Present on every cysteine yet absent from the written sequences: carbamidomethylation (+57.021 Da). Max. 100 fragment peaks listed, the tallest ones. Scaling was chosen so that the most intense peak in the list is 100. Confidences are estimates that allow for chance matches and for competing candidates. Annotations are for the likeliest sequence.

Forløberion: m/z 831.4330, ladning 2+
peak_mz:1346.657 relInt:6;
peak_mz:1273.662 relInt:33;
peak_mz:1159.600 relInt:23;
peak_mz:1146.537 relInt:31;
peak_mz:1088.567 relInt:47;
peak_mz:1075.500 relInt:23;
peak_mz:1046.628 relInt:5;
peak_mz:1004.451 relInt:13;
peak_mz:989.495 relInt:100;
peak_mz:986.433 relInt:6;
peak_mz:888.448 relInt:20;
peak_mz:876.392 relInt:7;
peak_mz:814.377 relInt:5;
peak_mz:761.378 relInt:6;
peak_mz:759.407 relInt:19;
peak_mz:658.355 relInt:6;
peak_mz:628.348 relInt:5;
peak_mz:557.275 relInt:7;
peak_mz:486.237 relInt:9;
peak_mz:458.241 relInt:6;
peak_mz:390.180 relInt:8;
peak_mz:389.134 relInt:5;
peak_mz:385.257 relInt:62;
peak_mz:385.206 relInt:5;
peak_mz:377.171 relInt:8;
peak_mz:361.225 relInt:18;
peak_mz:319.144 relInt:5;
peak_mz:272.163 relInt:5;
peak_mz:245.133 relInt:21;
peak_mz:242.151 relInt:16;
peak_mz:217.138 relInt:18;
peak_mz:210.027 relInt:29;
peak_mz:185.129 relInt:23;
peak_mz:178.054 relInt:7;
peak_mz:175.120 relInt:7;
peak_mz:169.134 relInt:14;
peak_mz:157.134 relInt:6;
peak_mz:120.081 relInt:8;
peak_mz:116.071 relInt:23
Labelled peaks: 175.120 y1 +R, 385.257 y3 +PL, 658.355 y6 +SAD, 759.407 y7 +T, 888.448 y8 +E, 989.495 y9 +T, 1088.567 y10 +V, 1159.600 y11 +A, 185.129 b2 +LA, 242.151 b3 +G, 486.237 b5-NH3, 557.275 b6-NH3, 157.134 a2, 272.163 int AVT, 319.144 int GFN, 390.180 int AGFN, 120.081 immonium F
Best match: LAGFNAVTETSADPLR (highly likely, 90%)
Modifications: none | Intensity explained: 56% | Bond coverage: 10 of 15 | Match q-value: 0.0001 | Neutral mass: 1660.851 Da
Further peaks fit a co-eluting peptide: LMASLAAQDGDVIDDK, 2+, precursor 831.40. Ions: 245.133 b2, 377.171 y3, 1075.500 y10, 1146.537 y11, 1346.657 y13

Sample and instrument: Digestion enzyme: trypsin. Measurements were performed with Q Exactive as the instrument.